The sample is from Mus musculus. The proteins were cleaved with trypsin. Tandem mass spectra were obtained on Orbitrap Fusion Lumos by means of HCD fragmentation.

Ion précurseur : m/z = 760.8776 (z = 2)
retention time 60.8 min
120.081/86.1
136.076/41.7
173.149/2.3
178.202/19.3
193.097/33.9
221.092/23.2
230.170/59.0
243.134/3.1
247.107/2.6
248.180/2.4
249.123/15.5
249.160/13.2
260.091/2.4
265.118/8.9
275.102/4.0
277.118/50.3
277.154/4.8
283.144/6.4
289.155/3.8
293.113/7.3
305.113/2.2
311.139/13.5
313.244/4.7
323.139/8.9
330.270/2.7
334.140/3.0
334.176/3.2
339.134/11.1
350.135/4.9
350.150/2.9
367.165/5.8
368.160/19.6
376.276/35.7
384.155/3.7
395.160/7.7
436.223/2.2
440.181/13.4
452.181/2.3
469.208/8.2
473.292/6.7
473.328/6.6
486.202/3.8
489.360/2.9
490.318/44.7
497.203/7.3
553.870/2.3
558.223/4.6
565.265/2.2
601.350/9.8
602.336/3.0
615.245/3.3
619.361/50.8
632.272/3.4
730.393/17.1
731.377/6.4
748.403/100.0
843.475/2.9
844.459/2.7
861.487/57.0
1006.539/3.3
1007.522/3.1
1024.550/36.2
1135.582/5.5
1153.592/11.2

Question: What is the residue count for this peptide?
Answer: Peptide length = 10 residues.

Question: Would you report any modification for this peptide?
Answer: Yes, list a TMT 6/10/11-plex tag on K10.

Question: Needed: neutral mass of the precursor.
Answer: 1519.741 Da = 2 × (m/z − 1.00728).

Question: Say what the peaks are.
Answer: y1 +K(tmt) 376.276; y2 +N 490.318; y3 +E 619.361; y4 +E 748.403; y5 +I 861.487; y6 +Y 1024.550; y7 +E 1153.592; b2 +GY 221.092; b3 +F 368.160; b4 +E 497.203; y2-NH3 473.292; y3-H2O 601.350; y3-NH3 602.336; y4-H2O 730.393; y4-NH3 731.377; y5-H2O 843.475; y5-NH3 844.459; y6-H2O 1006.539; y6-NH3 1007.522; y7-H2O 1135.582; b3-H2O 350.150; a2 193.097; a4 469.208; IE internal 243.134; FE-CO internal 249.123; YI-CO internal 249.160; EY-CO internal 265.118; EY-H2O internal 275.102; FE internal 277.118; YI internal 277.154; YF-CO internal 283.144; EY internal 293.113; YF internal 311.139; YFE internal 440.181; F immonium 120.081; Y immonium 136.076; tag ion 230.170

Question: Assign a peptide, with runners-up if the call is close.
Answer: GYFEYIEENK(tmt) (99%)